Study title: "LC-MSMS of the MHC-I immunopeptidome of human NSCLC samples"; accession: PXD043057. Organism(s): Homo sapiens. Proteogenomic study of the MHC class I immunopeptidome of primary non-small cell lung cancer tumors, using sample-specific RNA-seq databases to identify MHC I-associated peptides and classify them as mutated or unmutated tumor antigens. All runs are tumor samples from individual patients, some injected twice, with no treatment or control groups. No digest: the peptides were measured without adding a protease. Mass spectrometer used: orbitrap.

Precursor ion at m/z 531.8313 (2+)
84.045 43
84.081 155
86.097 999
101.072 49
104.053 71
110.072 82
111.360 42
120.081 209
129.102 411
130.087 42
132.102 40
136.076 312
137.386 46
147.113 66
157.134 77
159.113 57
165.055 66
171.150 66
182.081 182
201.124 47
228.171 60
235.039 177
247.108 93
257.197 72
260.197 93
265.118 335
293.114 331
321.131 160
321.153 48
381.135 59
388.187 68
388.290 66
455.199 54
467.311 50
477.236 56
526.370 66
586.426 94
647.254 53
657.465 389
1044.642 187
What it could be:
1. EYIAVVKKL, 99%
Formula: C51H87N11O13
Calculated mass: 1061.6485 Da
Precursor mass error: -0.4 ppm
Intensity explained: 57%
Bond coverage: 7 of 8
Protein: Acyl-CoA-binding domain-containing protein 6 (ACBD6, Q9BR61)
Position in protein: 113-121
Protein's organism: Homo sapiens
Observed mass: 1061.648 Da
Residues the ladder does not order: none
Annotation:
84.05: imm E-H2O
84.08: imm K-NH3
86.10: imm L/I
132.10: y1
136.08: imm Y
228.17: internal-VK
257.20: internal-KK
260.20: y2
265.12: a2
293.11: b2
388.19: b3-H2O
388.29: y3
467.31: y8(2+)
477.24: b4
586.43: y5
657.47: y6